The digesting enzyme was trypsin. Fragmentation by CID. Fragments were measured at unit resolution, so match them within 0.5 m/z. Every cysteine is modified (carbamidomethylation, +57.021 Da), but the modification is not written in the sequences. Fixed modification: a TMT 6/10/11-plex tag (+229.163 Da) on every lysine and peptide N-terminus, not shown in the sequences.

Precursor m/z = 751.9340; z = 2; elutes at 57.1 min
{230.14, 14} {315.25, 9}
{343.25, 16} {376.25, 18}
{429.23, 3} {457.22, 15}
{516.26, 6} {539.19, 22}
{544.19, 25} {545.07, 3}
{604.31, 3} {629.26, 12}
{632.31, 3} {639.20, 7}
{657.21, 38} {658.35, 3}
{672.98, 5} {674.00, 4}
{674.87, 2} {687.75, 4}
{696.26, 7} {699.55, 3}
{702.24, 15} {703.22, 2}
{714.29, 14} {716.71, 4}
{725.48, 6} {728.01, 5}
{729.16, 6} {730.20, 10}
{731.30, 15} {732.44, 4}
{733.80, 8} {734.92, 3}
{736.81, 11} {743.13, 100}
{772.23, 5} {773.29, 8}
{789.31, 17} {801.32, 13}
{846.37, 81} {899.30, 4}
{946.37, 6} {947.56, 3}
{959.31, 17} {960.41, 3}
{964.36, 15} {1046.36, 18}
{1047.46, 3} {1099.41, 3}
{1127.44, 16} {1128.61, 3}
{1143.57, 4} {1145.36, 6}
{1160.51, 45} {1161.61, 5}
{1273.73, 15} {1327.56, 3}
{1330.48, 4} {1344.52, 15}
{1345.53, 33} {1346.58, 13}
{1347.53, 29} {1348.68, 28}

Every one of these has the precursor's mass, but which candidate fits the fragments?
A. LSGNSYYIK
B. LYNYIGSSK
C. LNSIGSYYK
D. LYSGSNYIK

Answer: C

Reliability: 99%
Fragment matches:
  743.13 prec-18^2
  846.37 y_5
  1160.51 y_8
  657.21 b_4
  544.19 b_3
  539.19 y_2
  1046.36 y_7
  376.25 y_1
  789.31 y_4
  959.31 y_6
  343.25 b_1
  1127.44 b_8
  964.36 b_7
  457.22 b_2
  702.24 y_3
  714.29 b_5
  801.32 b_6
  629.26 a_4
  315.25 a_1
  773.29 a_6
  639.20 b_4-18
  696.26 b_5-18
  946.37 b_7-18
  516.26 a_3
  772.23 y_4-17
  1161.61 y_8 iso1
  960.41 y_6 iso1
  1128.61 b_8 iso1
  947.56 b_7-18 iso1
  545.07 b_3 iso1
  1047.46 y_7 iso1
  1099.41 a_8
  658.35 b_4 iso1
  429.23 a_2
  703.22 y_3 iso1